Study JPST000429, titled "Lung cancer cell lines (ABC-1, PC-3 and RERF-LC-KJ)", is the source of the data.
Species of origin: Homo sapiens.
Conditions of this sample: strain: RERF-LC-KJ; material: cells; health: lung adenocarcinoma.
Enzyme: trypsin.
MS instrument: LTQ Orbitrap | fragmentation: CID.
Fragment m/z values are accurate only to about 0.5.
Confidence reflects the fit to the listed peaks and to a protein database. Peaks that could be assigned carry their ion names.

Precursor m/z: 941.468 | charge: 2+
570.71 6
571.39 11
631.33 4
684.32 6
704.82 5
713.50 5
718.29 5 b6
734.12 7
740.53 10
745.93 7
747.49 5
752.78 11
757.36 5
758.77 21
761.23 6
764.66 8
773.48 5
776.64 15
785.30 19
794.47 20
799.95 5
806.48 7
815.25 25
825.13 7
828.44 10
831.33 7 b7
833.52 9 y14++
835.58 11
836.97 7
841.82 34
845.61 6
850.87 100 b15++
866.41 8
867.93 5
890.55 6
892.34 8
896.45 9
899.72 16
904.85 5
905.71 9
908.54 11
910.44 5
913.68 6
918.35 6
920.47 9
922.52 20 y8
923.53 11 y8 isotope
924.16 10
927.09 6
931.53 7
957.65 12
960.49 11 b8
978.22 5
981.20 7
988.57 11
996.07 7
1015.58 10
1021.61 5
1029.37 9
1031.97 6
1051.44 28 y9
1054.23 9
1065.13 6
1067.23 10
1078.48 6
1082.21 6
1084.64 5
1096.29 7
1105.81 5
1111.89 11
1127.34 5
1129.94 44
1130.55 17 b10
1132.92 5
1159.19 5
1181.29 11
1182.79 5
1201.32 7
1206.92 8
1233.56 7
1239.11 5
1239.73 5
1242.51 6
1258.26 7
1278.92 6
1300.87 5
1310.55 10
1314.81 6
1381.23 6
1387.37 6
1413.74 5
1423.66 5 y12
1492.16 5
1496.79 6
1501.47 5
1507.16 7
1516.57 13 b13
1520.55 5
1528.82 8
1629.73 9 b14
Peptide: TDLEMQIEGLKEELAY (99%)
Intensity explained: 24%
Bond coverage: 9 of 15
Measured neutral mass: 1880.921 Da
Cleavage: one end was not made by the enzyme
Residues the ladder does not order: T1-D2, L3-E4, M5-Q6, G9-L10, K11-E13